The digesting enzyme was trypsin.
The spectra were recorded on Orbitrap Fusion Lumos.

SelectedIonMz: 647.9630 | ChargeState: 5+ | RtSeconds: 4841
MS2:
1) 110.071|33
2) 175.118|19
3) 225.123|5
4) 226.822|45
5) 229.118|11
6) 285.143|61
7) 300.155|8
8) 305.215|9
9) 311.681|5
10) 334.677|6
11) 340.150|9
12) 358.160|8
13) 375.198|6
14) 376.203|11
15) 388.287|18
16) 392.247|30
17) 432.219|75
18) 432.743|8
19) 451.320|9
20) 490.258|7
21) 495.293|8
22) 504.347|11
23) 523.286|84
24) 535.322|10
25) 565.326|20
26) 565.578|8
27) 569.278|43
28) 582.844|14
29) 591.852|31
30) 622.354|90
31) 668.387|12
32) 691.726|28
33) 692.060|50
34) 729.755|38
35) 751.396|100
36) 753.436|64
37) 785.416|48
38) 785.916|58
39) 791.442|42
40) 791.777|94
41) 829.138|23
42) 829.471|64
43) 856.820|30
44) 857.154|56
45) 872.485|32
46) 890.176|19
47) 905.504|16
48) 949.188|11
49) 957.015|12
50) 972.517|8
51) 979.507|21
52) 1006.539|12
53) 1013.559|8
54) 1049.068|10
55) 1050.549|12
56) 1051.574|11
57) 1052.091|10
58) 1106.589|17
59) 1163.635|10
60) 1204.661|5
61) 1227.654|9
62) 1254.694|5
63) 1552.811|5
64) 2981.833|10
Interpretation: [+304.2071]-SMVELDALAK[+304.2071]PYRFPLAGVHGAER, probability 0.99
Backbone bonds with an ion: 15 of 23 | Observed mass: 3234.779 Da | Order taken from the database: A9-K10, P11-F14, P15-G18, A22-E23
Fragment assignments: imm. H (110.071) | y1 (175.118) | int. VE (229.118) | y5(2+) (285.143) | int. LDA (300.155) | tag ion (305.215) | y6(2+) (334.677) | int. ELD-H2O (340.150) | int. ELD (358.160) | y3 (375.198) | b1 (392.247) | y4 (432.219) | a2 (495.293) | int. AK[+304.2071] (504.347) | b2 (523.286) | y5 (569.278) | b3 (622.354) | y16(3+) (691.726) | y16(3+) iso1 (692.060) | b4 (751.396) | y14(2+) (785.416) | y14(2+) iso1 (785.916) | y19(3+) (791.442) | y19(3+) iso1 (791.777) | y20(3+) (829.138) | y20(3+) iso1 (829.471) | b18(3+) (856.820) | b18(3+) iso1 (857.154) | b6 (979.507) | y10 (1006.539) | b7 (1050.549) | b8 (1163.635) | y14-NH3 (1552.811)